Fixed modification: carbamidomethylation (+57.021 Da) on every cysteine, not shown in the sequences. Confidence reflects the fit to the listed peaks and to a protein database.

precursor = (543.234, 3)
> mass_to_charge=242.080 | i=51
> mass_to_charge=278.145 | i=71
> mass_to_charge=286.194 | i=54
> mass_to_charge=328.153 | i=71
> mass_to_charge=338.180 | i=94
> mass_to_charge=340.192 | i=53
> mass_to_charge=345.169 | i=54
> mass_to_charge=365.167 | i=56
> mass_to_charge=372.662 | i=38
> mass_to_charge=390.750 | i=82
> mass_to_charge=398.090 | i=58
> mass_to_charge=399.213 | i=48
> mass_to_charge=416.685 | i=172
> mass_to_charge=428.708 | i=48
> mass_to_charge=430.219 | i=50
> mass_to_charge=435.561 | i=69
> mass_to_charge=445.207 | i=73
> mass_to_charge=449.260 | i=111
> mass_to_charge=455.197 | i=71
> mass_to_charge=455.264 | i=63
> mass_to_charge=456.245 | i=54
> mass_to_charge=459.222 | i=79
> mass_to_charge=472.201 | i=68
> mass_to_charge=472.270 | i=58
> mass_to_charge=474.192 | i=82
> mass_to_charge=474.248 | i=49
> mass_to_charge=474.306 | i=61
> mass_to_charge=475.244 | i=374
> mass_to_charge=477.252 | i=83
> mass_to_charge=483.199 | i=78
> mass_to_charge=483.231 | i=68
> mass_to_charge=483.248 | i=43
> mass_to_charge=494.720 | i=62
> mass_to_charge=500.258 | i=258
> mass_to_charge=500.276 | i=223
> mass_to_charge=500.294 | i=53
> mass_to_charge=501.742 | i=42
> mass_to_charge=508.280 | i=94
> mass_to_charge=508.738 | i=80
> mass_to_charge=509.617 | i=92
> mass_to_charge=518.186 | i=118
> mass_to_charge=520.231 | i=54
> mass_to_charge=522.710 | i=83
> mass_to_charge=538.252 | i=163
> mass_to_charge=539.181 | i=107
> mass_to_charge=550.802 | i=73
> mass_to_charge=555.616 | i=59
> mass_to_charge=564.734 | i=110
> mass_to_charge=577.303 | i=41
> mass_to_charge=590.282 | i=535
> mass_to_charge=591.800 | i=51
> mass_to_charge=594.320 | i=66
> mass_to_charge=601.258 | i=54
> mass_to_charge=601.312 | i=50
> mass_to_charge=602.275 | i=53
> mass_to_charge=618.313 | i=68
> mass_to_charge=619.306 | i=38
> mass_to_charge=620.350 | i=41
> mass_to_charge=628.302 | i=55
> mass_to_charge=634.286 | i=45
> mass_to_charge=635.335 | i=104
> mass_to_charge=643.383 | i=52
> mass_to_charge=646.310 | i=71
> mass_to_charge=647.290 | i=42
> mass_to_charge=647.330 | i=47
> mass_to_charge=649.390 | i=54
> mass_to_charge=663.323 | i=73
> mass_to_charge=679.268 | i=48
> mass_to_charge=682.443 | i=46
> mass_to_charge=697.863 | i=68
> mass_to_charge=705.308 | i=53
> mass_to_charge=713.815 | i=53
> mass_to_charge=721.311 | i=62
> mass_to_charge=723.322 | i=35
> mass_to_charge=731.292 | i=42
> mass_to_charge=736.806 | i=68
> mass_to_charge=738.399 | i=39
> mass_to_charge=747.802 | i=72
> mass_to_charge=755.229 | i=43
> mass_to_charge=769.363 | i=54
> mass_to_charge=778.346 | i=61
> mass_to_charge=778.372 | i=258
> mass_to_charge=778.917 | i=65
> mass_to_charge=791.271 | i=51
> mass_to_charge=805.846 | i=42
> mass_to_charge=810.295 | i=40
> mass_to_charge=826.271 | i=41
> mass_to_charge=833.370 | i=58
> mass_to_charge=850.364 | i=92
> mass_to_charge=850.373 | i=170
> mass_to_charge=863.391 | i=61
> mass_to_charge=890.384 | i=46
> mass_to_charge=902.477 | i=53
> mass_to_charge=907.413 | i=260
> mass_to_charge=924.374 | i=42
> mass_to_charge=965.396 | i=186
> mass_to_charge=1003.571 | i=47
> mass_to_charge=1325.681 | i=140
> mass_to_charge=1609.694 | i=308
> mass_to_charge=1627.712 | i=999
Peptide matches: {"QRNTYDEMDHYR": "very high, 99%"}
Modifications: none
Chemical formula: C67H98N22O24S
Matched intensity: 27%
Bond coverage: 8 of 11
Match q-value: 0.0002
Neutral mass: 1626.680 Da
Peak labels:
y2: 338.180
y3: 475.244
y4: 590.282
y5: 721.311
y6: 850.364
y7: 965.396
y7++: 483.199
y8++: 564.734
b3: 399.213
b4: 500.258
b5: 663.323
b6: 778.346
b7: 907.413
y7-H2O++: 474.192
b4-NH3: 483.231
b5-NH3: 646.310
b7-NH3: 890.384

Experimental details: Derived from Arabidopsis thaliana. Experimental condition: material: seedlings; time: 10 days; extract: anti-GFP immunoprecipitation. Proteins were proteolysed with trypsin. Spectra were acquired by CID fragmentation; the instrument was timsTOF Pro.